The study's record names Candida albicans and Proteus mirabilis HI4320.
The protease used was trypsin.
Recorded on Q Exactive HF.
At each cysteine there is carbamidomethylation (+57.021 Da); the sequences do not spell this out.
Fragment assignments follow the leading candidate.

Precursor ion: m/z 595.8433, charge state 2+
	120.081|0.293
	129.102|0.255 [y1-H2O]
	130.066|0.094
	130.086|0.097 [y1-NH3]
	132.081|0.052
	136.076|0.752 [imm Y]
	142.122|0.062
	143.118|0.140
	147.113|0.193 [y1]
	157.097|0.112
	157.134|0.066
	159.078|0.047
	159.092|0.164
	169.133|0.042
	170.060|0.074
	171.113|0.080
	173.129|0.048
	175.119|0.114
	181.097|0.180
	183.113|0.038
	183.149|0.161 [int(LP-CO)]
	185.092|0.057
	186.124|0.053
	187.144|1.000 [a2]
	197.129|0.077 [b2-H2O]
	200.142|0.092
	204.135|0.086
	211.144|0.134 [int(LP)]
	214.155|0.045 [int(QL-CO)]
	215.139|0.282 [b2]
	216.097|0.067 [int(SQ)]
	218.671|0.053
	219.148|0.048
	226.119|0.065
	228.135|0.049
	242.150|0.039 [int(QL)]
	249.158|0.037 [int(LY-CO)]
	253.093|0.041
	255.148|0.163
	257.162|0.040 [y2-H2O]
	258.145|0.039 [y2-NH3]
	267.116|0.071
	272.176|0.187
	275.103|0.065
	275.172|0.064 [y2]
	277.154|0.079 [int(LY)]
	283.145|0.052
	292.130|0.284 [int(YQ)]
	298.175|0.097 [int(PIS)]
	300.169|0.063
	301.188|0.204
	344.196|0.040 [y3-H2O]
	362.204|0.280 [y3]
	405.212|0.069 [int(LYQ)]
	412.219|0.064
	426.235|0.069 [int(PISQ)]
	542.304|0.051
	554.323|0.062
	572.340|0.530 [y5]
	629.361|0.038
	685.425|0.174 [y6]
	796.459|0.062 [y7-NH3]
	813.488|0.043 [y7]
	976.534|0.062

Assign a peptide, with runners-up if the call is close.
TLYQLPISQK, 0.99

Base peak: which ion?
m/z 187.144, ion a2, the first 2 residues (TL), charge 1+, minus CO.